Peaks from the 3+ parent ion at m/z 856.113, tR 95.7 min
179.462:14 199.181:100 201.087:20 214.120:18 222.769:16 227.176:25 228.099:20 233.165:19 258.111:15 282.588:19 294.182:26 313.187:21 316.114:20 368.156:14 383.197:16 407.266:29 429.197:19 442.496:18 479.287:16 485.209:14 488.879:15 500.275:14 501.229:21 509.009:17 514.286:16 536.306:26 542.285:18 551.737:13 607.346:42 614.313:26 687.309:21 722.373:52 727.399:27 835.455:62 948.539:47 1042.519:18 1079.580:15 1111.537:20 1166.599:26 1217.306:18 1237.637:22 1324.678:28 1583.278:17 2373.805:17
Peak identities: y2 (294.18), y3 (407.27), y4 (536.31), y5 (607.35), y6 (722.37), y7 (835.46), y8 (948.54), y9 (1079.58), y10 (1166.60), y11 (1237.64), y12 (1324.68), b2 (227.18), b5 (500.28), b6 (614.31), b7 (727.40), b9 (1042.52), b10-H2O (1111.54), a2 (199.18), AE internal (201.09), DAE internal (316.11), LDAE internal (429.20)
Best match: IIASDNLWESISASMLLDAELFK, 99%
PTMs: none | Monoisotopic mass: 2565.3036 Da | Matched intensity: 63% | Backbone bonds with an ion: 16 of 22 | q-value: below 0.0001 | Order taken from the database: A3-D5, W8-E9, S10-I11, F22-K23

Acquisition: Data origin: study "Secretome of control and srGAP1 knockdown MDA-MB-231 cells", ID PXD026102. Sample from Homo sapiens. Conditions of this sample: strain: MDA-MB-231; material: conditioned medium (secretome); health: breast cancer; time: 48 h conditioning. Digestion of the proteins employed trypsin. The data come from Q Exactive HF.